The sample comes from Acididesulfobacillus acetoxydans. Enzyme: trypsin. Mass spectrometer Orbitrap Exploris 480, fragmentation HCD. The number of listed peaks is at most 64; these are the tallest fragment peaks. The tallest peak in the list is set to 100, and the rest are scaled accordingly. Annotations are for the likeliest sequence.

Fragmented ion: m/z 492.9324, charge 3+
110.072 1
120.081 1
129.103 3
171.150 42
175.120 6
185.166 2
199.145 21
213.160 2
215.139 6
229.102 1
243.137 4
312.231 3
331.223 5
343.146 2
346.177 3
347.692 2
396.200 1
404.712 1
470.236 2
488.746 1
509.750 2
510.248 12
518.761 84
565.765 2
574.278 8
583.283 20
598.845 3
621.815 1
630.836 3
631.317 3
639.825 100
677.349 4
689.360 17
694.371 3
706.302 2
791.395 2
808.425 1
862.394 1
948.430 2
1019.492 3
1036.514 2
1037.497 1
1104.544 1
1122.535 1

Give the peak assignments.
- 175.120: y_1
- 331.223: y_2
- 694.371: y_5
- 347.692: y_5^2
- 808.425: y_6
- 404.712: y_6^2
- 470.236: y_7^2
- 1036.514: y_8
- 518.761: y_8^2
- 583.283: y_9^2
- 639.825: y_10^2
- 689.360: y_11^2
- 199.145: b_2
- 312.231: b_3
- 677.349: y_5-NH3
- 791.395: y_6-NH3
- 396.200: y_6-NH3^2
- 1019.492: y_8-NH3
- 510.248: y_8-NH3^2
- 574.278: y_9-H2O^2
- 631.317: y_10-NH3^2
- 171.150: a_2
- 185.166: int(VL-CO)
- 213.160: int(VL)
- 215.139: int(LE-CO)
- 229.102: int(PM)
- 243.137: int(LE)
- 343.146: int(PMN)
- 706.302: int(PMNPHE)
- 110.072: imm. H

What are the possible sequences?
VVLEPMNPHERR
Conf.: almost certain, 99%

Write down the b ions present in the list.
b2 and b3.

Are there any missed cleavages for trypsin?
Uncut after R11; total 1.

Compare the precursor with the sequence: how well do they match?
By calculation the m/z is 492.9295, which means an error of +5.9 ppm.

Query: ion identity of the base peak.
m/z 639.825, ion y_10^2, the last 10 residues (LEPMNPHERR), charge 2+.